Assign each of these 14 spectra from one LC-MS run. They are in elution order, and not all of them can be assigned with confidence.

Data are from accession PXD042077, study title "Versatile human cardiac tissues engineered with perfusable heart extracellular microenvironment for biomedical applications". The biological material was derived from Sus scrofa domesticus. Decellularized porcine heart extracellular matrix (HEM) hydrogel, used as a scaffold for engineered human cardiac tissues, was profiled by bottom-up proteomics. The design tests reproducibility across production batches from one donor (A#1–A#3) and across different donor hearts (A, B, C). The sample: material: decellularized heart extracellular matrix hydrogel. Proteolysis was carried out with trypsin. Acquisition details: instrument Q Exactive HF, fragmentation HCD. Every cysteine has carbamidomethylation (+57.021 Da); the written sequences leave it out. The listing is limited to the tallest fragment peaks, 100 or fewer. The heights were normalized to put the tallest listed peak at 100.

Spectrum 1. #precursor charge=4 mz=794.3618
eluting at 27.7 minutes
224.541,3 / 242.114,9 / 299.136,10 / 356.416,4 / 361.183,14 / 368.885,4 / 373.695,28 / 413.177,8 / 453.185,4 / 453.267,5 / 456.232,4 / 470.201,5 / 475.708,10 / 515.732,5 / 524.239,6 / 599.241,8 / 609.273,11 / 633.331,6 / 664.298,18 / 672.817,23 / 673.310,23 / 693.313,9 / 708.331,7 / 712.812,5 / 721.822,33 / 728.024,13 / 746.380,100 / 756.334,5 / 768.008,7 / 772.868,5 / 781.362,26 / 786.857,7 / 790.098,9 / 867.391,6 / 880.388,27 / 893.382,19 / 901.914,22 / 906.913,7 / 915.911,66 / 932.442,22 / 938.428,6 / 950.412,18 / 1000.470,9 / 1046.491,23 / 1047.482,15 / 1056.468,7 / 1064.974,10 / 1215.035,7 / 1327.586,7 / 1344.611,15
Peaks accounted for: no ion series assigned
Leading candidate: none found

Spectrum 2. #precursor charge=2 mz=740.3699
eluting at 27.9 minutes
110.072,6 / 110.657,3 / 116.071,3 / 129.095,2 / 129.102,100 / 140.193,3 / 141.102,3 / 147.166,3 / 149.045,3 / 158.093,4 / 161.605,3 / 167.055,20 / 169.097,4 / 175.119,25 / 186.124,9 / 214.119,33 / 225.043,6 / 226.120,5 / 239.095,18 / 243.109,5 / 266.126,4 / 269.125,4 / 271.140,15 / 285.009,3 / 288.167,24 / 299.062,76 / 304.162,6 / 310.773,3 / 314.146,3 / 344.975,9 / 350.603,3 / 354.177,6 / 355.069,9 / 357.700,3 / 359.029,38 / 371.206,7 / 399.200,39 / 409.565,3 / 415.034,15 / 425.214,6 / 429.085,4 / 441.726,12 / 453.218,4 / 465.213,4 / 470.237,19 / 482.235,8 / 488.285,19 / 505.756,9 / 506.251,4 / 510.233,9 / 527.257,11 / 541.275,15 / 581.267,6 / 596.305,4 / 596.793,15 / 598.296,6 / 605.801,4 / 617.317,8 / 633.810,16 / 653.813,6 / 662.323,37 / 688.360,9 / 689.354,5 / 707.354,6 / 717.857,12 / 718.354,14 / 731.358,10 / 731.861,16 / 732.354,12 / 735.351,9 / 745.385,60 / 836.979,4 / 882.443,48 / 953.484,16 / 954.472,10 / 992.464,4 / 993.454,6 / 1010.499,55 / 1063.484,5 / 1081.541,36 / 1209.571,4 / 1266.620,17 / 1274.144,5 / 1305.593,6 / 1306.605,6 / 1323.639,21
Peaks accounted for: no ion series assigned
Leading candidate: no peptide assigned

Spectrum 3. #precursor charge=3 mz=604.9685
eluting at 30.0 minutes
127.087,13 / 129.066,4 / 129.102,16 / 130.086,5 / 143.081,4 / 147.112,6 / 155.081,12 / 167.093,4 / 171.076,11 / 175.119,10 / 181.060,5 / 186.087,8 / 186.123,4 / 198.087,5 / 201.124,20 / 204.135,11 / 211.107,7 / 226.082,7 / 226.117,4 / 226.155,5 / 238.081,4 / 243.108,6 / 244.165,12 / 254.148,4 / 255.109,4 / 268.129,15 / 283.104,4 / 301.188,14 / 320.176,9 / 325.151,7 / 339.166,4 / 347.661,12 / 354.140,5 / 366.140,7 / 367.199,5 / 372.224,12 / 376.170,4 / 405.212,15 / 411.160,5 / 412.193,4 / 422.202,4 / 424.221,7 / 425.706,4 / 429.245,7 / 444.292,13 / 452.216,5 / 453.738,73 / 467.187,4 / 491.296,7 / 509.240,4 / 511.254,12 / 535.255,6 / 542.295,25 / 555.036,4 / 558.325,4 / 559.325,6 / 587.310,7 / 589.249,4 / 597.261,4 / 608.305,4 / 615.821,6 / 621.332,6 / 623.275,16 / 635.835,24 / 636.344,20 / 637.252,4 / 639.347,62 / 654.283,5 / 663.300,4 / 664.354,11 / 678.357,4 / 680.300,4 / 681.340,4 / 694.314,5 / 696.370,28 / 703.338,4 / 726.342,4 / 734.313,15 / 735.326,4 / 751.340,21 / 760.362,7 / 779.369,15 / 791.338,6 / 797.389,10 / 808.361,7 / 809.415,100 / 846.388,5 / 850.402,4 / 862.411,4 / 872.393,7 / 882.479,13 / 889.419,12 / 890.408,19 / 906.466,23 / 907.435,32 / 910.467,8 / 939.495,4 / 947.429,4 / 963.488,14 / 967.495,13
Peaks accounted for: no ion series assigned
Leading candidate: unassigned

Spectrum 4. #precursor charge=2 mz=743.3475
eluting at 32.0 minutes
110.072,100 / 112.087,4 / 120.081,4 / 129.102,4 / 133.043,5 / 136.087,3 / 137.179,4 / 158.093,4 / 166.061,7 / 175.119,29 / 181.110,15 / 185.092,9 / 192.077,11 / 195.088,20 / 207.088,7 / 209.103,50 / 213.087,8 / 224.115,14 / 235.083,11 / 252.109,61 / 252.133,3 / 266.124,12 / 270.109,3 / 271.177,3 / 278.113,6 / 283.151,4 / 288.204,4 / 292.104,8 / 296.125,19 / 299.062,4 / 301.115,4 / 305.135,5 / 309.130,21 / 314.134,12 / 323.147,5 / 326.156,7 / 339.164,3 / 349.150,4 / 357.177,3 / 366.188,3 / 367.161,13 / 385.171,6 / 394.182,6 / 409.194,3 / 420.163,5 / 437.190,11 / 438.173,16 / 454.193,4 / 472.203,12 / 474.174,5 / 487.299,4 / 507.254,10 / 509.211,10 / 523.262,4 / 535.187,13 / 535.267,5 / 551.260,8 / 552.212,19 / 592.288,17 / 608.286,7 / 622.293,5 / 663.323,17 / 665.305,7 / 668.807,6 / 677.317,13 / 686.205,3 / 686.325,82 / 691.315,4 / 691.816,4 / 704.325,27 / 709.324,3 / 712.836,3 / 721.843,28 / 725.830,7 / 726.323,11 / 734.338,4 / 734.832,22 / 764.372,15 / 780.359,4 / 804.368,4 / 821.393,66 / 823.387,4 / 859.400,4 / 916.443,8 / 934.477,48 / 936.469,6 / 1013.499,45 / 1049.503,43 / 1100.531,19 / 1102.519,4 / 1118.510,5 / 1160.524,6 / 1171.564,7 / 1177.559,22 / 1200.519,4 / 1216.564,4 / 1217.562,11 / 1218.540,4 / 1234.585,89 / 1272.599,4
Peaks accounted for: 110.072 -> Imm-H, 112.087 -> Imm-R-17, 158.093 -> y_1-17, 175.119 -> y_1, 181.110 -> a_2, 209.103 -> b_2, 266.124 -> b_3, 301.115 -> internal-AGGD, 305.135 -> b_4-18, 323.147 -> b_4, 420.163 -> b_5-18, 438.173 -> b_5, 535.187 -> b_6-17, 552.212 -> b_6, 734.338 -> p-18(2+), 734.832 -> p-17(2+), 934.477 -> y_7
Leading candidate: HAGGDNQKDIM[Oxidation]QR (prob. 30%)

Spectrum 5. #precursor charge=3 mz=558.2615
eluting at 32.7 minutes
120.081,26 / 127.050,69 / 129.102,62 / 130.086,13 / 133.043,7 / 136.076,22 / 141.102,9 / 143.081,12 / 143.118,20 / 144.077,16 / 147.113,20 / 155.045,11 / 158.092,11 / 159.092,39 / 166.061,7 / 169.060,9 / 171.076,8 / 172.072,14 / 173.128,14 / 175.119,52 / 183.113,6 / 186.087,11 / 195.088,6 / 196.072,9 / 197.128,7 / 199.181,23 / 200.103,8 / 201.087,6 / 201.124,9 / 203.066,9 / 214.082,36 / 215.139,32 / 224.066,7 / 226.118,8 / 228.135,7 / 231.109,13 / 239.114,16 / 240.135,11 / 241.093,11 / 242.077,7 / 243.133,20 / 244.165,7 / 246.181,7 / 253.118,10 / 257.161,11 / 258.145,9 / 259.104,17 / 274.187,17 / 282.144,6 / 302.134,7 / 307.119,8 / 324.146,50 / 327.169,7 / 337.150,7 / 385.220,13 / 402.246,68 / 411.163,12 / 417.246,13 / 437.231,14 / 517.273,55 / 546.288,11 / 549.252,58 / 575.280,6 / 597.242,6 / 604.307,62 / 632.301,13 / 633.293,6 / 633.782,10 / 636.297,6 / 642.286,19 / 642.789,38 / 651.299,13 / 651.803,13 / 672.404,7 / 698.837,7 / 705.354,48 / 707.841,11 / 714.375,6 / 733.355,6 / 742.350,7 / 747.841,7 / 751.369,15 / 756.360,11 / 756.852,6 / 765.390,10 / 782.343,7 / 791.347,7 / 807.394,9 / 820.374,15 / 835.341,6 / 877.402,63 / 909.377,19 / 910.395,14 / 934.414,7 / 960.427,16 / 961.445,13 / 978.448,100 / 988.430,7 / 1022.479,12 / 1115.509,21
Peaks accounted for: no ion series assigned
Leading candidate: no reliable match

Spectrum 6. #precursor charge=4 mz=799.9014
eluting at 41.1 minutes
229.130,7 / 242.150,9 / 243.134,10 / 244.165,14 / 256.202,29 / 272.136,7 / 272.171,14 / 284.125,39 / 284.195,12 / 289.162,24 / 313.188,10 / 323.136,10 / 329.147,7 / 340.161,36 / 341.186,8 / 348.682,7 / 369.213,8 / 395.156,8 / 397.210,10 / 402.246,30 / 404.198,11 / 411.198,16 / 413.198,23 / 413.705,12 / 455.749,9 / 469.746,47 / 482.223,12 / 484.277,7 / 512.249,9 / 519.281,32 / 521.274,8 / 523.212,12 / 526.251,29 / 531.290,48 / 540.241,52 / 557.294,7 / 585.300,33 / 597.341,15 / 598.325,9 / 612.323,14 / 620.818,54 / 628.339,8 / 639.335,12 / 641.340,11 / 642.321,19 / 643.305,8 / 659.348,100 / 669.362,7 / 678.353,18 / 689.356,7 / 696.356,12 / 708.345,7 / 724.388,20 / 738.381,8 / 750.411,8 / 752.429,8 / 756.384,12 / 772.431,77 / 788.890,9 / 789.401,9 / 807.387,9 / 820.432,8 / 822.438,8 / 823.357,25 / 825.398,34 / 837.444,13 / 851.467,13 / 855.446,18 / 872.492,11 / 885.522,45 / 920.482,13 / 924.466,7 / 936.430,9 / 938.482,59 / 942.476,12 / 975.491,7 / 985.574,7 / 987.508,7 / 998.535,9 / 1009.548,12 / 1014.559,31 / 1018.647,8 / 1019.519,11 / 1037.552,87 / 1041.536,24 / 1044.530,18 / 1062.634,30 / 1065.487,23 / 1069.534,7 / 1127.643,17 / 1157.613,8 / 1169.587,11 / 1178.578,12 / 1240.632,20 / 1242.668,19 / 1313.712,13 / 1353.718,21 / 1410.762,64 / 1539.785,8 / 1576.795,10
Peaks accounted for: no ion series assigned
Leading candidate: no reliable match

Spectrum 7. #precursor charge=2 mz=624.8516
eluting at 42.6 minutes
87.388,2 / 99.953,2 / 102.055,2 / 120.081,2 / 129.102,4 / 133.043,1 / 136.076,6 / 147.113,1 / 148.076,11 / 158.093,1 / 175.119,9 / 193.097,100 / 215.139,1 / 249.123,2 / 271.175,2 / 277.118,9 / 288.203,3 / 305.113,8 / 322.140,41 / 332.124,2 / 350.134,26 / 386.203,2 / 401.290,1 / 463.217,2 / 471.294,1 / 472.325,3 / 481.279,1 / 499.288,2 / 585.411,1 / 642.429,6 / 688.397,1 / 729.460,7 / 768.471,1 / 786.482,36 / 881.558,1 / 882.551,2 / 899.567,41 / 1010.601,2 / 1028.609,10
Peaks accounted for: no ion series assigned
Leading candidate: none found

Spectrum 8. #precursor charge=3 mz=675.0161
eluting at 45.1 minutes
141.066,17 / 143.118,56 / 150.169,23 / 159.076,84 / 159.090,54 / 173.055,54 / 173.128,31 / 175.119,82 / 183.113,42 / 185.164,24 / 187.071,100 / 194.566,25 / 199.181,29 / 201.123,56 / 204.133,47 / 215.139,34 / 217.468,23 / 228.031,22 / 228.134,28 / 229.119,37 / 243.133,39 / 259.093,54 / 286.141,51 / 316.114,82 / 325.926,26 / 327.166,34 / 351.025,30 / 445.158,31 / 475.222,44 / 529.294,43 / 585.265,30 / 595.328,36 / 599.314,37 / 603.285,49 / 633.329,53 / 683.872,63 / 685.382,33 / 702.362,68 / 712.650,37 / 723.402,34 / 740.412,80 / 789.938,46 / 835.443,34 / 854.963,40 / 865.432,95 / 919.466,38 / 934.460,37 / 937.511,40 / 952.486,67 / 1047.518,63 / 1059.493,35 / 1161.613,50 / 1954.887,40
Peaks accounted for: no ion series assigned
Leading candidate: none found

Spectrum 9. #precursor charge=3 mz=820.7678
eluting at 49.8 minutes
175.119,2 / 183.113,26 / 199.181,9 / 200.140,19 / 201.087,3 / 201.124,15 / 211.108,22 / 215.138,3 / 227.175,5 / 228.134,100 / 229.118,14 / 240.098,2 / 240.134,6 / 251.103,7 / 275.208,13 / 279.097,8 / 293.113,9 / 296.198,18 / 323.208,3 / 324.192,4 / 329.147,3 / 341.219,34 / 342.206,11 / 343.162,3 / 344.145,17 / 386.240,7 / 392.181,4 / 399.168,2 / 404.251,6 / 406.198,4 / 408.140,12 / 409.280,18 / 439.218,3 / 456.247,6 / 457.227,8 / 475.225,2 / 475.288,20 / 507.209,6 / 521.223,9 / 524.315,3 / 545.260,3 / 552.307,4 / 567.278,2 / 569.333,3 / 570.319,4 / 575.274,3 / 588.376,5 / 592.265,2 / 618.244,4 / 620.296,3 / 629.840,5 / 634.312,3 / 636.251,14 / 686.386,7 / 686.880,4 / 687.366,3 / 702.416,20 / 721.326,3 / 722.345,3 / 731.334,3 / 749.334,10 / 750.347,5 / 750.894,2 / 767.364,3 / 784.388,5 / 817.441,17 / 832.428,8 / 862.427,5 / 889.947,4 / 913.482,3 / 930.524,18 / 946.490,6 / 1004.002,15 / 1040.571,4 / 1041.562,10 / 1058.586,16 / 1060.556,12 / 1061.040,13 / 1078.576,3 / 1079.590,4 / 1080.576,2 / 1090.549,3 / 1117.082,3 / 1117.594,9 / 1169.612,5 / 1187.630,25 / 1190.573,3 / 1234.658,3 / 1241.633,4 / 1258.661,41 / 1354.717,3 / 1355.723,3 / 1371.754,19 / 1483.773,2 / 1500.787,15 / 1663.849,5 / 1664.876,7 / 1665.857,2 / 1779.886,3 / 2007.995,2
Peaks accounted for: no ion series assigned
Leading candidate: no confident match

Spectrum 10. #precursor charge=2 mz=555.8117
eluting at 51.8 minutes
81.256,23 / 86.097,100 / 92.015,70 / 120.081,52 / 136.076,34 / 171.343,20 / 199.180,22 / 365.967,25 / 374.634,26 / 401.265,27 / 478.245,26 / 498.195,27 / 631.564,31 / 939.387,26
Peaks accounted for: no ion series assigned
Leading candidate: no peptide assigned

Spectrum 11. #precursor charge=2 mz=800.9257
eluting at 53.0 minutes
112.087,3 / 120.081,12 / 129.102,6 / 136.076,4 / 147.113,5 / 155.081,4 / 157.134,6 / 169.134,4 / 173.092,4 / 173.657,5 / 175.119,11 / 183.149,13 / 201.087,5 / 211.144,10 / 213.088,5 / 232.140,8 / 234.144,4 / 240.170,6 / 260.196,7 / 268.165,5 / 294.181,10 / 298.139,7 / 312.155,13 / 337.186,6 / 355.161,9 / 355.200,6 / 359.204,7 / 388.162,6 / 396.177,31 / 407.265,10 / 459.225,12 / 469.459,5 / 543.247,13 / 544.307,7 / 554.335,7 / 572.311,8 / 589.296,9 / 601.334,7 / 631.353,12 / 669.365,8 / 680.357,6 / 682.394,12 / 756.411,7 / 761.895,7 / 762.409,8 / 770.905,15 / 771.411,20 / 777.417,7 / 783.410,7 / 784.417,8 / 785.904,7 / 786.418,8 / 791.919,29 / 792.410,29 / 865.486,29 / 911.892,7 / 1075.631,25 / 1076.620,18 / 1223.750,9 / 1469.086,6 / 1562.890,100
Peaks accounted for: no ion series assigned
Leading candidate: not identified

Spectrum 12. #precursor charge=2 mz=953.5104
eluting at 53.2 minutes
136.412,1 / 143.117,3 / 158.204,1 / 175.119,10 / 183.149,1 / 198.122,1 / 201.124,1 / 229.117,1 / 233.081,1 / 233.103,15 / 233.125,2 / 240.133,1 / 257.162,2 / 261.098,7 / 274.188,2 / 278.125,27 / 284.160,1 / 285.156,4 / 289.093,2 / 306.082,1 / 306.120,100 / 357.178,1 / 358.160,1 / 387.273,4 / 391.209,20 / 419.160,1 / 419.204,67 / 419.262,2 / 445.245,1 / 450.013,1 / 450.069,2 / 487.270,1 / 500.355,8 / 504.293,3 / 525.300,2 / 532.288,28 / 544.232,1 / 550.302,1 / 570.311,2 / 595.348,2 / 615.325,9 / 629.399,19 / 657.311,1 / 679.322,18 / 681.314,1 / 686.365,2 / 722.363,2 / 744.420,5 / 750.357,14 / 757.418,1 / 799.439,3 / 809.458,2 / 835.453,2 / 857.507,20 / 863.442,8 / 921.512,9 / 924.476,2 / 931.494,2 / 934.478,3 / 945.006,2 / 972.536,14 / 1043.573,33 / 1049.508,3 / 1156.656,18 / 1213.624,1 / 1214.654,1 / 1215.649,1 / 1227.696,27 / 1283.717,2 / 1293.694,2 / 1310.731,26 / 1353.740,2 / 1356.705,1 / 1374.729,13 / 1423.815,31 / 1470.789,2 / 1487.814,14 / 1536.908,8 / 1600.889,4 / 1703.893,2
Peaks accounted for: no ion series assigned
Leading candidate: none found

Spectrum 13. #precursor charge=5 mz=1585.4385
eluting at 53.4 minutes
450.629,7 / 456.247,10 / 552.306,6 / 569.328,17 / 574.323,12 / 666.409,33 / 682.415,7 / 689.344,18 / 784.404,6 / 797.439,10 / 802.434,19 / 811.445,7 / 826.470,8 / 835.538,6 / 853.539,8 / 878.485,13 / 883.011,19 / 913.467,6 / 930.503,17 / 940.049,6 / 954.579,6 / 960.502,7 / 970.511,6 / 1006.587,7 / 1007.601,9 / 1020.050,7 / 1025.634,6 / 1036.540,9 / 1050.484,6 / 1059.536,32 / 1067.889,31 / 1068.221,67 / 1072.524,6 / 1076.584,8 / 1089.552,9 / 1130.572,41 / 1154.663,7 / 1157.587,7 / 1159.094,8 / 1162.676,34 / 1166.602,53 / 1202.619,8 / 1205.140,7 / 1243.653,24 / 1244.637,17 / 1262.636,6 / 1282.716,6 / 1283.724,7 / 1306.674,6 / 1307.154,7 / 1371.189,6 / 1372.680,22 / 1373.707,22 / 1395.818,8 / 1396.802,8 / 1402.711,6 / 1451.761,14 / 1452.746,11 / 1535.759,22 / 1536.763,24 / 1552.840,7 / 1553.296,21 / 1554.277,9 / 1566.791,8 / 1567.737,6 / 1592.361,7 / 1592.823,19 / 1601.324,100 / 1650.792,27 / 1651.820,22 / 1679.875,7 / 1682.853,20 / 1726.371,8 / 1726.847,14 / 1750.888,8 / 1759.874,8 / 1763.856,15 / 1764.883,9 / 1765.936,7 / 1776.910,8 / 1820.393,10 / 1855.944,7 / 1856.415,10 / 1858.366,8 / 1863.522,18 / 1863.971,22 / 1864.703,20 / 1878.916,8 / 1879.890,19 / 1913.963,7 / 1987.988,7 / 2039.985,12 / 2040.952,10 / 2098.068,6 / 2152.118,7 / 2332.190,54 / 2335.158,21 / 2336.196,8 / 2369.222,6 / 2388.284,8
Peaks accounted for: no ion series assigned
Leading candidate: no confident match

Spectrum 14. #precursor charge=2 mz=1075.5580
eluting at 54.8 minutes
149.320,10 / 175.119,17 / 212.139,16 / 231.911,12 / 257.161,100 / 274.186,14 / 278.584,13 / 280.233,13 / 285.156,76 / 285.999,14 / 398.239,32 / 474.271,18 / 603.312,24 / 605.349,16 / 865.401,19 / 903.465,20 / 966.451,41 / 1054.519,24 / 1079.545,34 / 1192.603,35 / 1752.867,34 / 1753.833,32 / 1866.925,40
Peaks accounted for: no ion series assigned
Leading candidate: none found